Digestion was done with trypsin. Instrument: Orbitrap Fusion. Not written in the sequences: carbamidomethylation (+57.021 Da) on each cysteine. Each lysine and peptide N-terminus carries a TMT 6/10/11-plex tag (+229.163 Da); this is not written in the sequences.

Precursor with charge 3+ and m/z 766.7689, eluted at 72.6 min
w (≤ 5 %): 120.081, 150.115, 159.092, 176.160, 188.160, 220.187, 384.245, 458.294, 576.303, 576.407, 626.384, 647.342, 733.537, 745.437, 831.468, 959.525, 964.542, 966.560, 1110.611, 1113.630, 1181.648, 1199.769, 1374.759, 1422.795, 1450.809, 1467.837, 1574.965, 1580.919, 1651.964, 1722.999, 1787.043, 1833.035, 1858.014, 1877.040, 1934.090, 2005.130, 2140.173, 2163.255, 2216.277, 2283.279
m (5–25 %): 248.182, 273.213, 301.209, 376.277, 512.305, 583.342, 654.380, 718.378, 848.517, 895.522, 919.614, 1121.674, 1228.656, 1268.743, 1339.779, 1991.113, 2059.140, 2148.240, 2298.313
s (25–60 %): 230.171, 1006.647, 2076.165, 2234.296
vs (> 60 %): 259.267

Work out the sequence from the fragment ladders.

For precursor m/z 766.7689 and charge 3+: neutral mass 2297.285 Da.

y series from the C-terminal end, starting value H2O + H+ (19.018):
y1 376.277: +357.259 = K(+229.16)
y2 733.537: +357.260 = K(+229.16)
y3 919.614: +186.077 = W
y4 1006.647: +87.033 = S
y5 1121.674: +115.027 = D
y6 1268.743: +147.069 = F
y7 1339.779: +71.036 = A
y8 1467.837: +128.058 = Q
y9 1580.919: +113.082 = L/I
y10 1651.964: +71.045 = A
y11 1722.999: +71.035 = A
Delta mass, final y ion to intact peptide (MH+): 575.29 = a stretch of undetermined residues

b series, read from the N-terminus, beginning at a proton (1.007):
b1 301.209: +300.202 = A with the terminal +229.16
b3 576.303: +275.094 = a gap that may be M(+15.99) + Q (this step gives no order)
b4 647.342: +71.039 = A
b5 718.378: +71.036 = A
b6 831.468: +113.090 = L/I
b7 959.525: +128.057 = Q

What the steps support is A{275.094}AALQAFDSWKK; they leave the rest open. Any L could be I.

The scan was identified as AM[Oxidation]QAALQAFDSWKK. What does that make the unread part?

The gap of 275.094 is M[Oxidation]Q, calculated 275.094.
The peptide's calculated mass is 2297.281 Da.

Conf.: 99%
Fragment ions:
- 120.081: F immonium
- 159.092: W immonium
- 230.171: tag ion
- 273.213: a1
- 301.209: b1
- 376.277: y1
- 384.245: b2-CH4SO
- 512.305: b3-CH4SO
- 576.303: b3
- 583.342: b4-CH4SO
- 647.342: b4
- 654.380: b5-CH4SO
- 718.378: b5
- 733.537: y2
- 745.437: precursor-CH4SO³⁺
- 831.468: b6
- 895.522: b7-CH4SO
- 919.614: y3
- 959.525: b7
- 966.560: b8-CH4SO
- 1006.647: y4
- 1113.630: b9-CH4SO
- 1121.674: y5
- 1228.656: b10-CH4SO
- 1268.743: y6
- 1339.779: y7
- 1450.809: y8-NH3
- 1467.837: y8
- 1580.919: y9
- 1651.964: y10
- 1722.999: y11
- 1833.035: y12-H2O
- 1934.090: y13-CH4SO